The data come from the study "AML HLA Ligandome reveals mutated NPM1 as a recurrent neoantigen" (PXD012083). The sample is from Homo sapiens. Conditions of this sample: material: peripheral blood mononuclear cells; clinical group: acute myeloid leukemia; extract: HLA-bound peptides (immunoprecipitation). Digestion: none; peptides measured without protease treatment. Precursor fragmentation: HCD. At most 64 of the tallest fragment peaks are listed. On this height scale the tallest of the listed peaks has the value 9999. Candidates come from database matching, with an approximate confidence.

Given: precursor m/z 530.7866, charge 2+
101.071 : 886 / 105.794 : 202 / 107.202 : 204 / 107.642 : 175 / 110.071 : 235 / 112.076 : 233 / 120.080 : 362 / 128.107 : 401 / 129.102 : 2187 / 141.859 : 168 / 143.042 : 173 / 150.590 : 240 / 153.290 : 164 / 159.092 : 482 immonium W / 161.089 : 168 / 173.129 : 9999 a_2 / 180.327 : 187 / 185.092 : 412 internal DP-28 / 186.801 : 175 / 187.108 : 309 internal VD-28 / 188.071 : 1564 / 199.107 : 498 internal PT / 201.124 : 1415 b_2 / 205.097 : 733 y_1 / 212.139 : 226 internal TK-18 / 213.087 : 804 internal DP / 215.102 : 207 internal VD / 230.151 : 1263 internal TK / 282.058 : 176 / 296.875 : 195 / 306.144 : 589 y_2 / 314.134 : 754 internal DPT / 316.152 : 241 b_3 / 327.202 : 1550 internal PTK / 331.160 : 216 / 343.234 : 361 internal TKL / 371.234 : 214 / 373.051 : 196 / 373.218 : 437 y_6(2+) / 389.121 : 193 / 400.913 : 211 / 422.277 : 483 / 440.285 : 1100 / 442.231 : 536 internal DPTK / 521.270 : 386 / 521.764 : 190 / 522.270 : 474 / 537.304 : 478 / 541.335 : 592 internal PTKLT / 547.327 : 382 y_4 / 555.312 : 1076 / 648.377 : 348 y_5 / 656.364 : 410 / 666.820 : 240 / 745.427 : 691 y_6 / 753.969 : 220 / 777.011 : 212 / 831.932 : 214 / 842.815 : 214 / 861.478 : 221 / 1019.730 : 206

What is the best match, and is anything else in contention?
TVDPTKLTW, probability 99%

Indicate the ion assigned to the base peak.
The peak at m/z 173.129 belongs to a_2, i.e. the first 2 residues (TV), charge 1+, minus CO.

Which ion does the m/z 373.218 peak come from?
Assignment for m/z 373.218: y_6(2+), i.e. the last 6 residues (PTKLTW), charge 2+.

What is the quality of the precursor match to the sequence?
The calculated m/z comes out at 530.7873, for an error of -1.3 ppm.